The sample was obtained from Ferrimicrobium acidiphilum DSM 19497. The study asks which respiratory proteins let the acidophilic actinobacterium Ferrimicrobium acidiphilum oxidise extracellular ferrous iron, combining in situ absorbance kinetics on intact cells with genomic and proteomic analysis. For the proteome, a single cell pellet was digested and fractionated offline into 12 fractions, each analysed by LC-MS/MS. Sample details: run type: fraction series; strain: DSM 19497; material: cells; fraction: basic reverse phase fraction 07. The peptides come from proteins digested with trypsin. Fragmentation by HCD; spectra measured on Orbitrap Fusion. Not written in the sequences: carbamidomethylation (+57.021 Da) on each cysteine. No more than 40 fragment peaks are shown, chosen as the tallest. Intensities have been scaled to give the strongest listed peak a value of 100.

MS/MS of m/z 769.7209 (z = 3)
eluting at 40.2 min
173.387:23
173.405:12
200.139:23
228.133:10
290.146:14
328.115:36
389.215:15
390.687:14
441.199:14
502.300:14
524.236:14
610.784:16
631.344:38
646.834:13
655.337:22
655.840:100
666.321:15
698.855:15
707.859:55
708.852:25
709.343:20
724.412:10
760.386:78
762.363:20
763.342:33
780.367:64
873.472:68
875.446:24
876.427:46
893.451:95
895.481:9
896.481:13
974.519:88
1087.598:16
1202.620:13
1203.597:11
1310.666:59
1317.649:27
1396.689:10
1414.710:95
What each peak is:
200.14: int. LN-CO
228.13: int. LN
290.15: y2
328.12: int. PDD
389.22: y3
390.69: b7^2
441.20: int. LPDD
502.30: y4
610.78: b11^2
631.34: y5
666.32: b6
698.86: y12-H2O^2
707.86: y12^2
760.39: y6
763.34: b7-NH3
780.37: b7
873.47: y7
875.45: b8-H2O
876.43: b8-NH3
893.45: b8
974.52: y8
1087.60: y9
1202.62: y10
1317.65: y11
1396.69: y12-H2O
1414.71: y12
ID: QHASELNLPDDLTLEELVDR (confident)
Modified residues: none
Chemical formula: C98H159N27O37
Monoisotopic mass: 2306.1390 Da
Precursor mass error: +0.8 ppm
Bonds covered: 13 of 19
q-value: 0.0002
Protein match: Esterase EstB (estB, A0A0D8FW47)
Residues: 157-176
Measured neutral mass: 2306.141 Da
Residues the ladder does not order: Q1-L6, D19-R20